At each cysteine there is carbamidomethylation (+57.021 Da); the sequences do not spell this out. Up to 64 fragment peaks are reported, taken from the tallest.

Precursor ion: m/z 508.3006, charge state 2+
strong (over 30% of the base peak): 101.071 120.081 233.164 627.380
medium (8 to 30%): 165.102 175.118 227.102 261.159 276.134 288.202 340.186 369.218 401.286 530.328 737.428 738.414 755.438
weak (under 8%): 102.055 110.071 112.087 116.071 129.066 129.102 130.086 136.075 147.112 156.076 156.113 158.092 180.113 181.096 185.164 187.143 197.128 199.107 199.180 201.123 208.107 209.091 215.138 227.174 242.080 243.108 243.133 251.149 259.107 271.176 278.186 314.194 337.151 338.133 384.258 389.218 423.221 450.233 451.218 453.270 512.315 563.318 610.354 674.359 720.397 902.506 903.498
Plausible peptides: {"LFQPEILR": "confident"}
Matched intensity: 86%
Cleavages seen: 7 of 7
Precursor neutral mass: 1014.587 Da
Order taken from the database: none
Annotated peaks:
- 175.118: y1
- 288.202: y2
- 401.286: y3
- 530.328: y4
- 627.380: y5
- 314.194: y5 2+
- 755.438: y6
- 902.506: y7
- 261.159: b2
- 389.218: b3
- 158.092: y1-NH3
- 271.176: y2-NH3
- 384.258: y3-NH3
- 512.315: y4-H2O
- 610.354: y5-NH3
- 737.428: y6-H2O
- 738.414: y6-NH3
- 369.218: y6-H2O 2+
- 233.164: a2
- 199.107: int. PE-CO
- 199.180: int. IL-CO
- 209.091: int. PE-H2O
- 215.138: int. EI-CO
- 227.102: int. PE
- 227.174: int. IL
- 243.133: int. EI
- 276.134: int. FQ
- 340.186: int. PEI
- 453.270: int. PEIL
- 101.071: Imm-Q
- 102.055: Imm-E
- 112.087: Imm-R-NH3
- 120.081: Imm-F

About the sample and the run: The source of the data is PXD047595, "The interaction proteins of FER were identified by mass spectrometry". The sample was prepared from Arabidopsis thaliana. Digested with trypsin. Acquisition details: instrument Q Exactive Plus, fragmentation HCD.